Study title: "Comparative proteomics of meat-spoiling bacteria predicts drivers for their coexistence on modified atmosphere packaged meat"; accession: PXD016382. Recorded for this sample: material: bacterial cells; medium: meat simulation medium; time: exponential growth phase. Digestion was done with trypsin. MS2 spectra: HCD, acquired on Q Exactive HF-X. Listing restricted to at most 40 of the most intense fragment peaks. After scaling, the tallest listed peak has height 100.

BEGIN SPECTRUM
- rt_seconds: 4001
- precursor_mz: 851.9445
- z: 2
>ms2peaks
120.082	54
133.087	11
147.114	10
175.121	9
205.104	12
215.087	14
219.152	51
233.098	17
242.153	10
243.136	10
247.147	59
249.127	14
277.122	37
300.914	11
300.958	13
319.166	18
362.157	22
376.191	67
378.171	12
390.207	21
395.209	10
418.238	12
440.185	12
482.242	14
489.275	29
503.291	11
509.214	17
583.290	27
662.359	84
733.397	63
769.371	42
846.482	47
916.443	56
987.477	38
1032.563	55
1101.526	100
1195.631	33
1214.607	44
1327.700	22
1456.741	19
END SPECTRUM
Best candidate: VFELLNAFWTSGYR (high)
Elemental formula: C82H115N19O21 | Precursor error: +13.5 ppm | Backbone bonds with an ion: 11 of 13 | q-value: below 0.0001 | Observed mass: 1701.874 Da
Interpreted peaks: 1101.526 y9 | 376.191 b3 | 247.147 b2 | 916.443 y7 | 120.082 immonium F | 219.152 a2 | 1214.607 y10 | 769.371 y6 | 987.477 y8 | 277.122 FE internal | 489.275 b4 | 583.290 y5 | 1327.700 y11 | 390.207 FEL internal | 1456.741 y12 | 249.127 FE-CO internal | 482.242 y4 | 503.291 FELL internal | 395.209 y3 | 243.136 EL internal | 175.121 y1
Looks chimeric with: MTFEYWLAPFVGDK, charge 2, m/z 852.42; its peaks: 147.114 y1 | 233.098 b2 | 319.166 y3 | 418.238 y4 | 509.214 b4 | 662.359 y6 | 733.397 y7 | 846.482 y8 | 1032.563 y9 | 1195.631 y10